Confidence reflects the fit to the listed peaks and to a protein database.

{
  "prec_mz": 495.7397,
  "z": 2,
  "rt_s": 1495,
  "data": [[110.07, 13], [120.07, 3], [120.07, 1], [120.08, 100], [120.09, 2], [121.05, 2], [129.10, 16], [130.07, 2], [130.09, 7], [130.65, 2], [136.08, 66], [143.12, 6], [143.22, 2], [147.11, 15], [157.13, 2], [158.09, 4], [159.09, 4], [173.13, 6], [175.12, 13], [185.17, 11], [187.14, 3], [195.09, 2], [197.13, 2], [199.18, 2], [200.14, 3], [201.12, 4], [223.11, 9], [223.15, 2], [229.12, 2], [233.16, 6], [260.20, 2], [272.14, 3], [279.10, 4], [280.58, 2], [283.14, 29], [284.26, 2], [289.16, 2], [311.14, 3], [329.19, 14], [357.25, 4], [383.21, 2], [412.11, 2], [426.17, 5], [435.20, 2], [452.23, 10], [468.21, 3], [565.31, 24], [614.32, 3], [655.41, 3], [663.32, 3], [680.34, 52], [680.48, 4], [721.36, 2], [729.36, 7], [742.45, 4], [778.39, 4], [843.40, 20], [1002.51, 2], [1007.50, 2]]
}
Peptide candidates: {"FYDLYNR": 0.99}
Modified residues: none
Precursor error: +4.2 ppm
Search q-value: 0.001
Measured neutral mass: 989.465 Da
Order taken from the database: none
Ion assignments:
- y1, 175.12
- y2, 289.16
- y3, 452.23
- y4, 565.31
- y5, 680.34
- y6, 843.40
- b2, 311.14
- b3, 426.17
- y1-NH3, 158.09
- y2-NH3, 272.14
- y3-NH3, 435.20
- a2, 283.14
- internal-DL-CO, 201.12
- internal-DL, 229.12
- internal-YD, 279.10
- imm F, 120.08
- imm Y, 136.08

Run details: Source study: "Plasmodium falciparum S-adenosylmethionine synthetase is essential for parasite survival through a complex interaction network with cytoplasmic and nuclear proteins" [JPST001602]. The study characterises S-adenosylmethionine synthetase (PfSAMS) of Plasmodium falciparum with a conditional knockdown and proximity-dependent biotin identification (BioID). Parasite lines expressing PfSAMS fused to GFP-BirA were biotin-labelled, and biotinylated proteins from schizonts or gametocytes were enriched on streptavidin and compared with controls to define the PfSAMS interaction network. The sample: organism: Plasmodium falciparum; strain: NF54; extract: streptavidin pull-down of biotinylated proteins; method: nanoLC-MS/MS Orbitrap Exploris 480 DDA positive mode. Proteolysis was carried out with trypsin. MS/MS fragmentation: HCD.